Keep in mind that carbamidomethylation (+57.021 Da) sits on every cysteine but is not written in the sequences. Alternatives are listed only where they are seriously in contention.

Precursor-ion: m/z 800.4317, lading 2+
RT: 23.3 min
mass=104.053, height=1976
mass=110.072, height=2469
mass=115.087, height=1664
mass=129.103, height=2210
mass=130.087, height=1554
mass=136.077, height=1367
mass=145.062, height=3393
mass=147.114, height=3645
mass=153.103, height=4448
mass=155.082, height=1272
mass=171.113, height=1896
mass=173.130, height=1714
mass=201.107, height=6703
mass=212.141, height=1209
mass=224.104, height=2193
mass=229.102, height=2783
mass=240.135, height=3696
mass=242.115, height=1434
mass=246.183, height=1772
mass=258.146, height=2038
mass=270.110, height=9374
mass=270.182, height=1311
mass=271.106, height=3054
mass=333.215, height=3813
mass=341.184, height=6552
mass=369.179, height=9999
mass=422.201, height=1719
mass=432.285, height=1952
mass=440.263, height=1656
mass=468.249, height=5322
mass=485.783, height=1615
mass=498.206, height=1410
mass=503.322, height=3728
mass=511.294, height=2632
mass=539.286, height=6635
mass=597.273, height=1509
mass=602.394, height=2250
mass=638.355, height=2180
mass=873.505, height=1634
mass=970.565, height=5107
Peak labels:
y1 147.114
y2 246.183
y3 333.215
y4 432.285
y5 503.322
y6 602.394
y9 873.505
y10 970.565
y10^2 485.783
b2 145.062
b3 258.146
y1-H2O 129.103
y1-NH3 130.087
b3-H2O 240.135
int. GSP-H2O 224.104
int. GSP 242.115
int. PGD 270.110
int. VVA 270.182
int. PGDV 369.179
int. PGDVV 468.249
int. PMPGD 498.206
int. PGDVVA 539.286
int. PMPGDV 597.273
Imm-M 104.053
Likeliest peptide: GSIGSPMPGDVVAVSVK [very strong]
Formula: C69H118N18O23S | Theoretical neutral mass: 1598.8338 Da | Precursor mass error: +9.4 ppm | Explained intensity: 65% | Taxon: Clonorchis sinensis

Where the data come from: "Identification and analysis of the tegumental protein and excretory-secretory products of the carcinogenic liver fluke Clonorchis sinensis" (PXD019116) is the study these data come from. The study covers Rattus norvegicus and Clonorchis sinensis. Experimental condition: time: adult stage. Cleaved with trypsin. The spectra were recorded on LTQ Orbitrap Elite.